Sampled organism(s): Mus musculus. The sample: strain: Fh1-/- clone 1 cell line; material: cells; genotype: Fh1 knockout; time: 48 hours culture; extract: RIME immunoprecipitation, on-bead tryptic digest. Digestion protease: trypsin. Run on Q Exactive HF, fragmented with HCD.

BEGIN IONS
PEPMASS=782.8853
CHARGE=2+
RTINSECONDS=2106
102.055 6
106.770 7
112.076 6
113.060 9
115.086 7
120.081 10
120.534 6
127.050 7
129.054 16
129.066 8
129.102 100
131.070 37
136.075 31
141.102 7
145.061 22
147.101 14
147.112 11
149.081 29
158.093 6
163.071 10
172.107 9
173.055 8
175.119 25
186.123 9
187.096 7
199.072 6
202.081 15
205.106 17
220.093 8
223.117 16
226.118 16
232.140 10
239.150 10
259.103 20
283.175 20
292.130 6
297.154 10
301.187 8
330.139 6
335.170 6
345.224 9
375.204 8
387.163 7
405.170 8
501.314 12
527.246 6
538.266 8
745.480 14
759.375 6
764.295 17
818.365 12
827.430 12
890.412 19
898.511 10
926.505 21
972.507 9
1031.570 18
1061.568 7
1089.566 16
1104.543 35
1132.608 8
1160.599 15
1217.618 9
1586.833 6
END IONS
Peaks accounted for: y2 = 163.071 | y3 = 220.093 | y6 = 405.170 | b9 = 827.430 | b10 = 926.505 | b11 = 1089.566 | b12 = 1160.599 | b13 = 1217.618 | y2-H2O = 145.061 | y3-H2O = 202.081 | y4-H2O = 259.103 | y5-H2O = 330.139 | y6-H2O = 387.163 | b2-NH3 = 239.150 | a10 = 898.511 | a11 = 1061.568 | a12 = 1132.608 | internal-YAG = 292.130 | immonium Y = 136.075
ID: VRPASSAASVYAGAGGSG
Confidence in the match: good
Mods: none
Theoretical neutral mass: 1563.7641 Da
Mass error: -5.2 ppm
Matched intensity: 28%
Cleavages seen: 7 of 17
From protein: Keratin, type I cytoskeletal 18 (Krt18, P05784)
Residues: 27-44
Taxon: Mus musculus
Neutral mass: 1563.756 Da
Specificity: one end was not made by the enzyme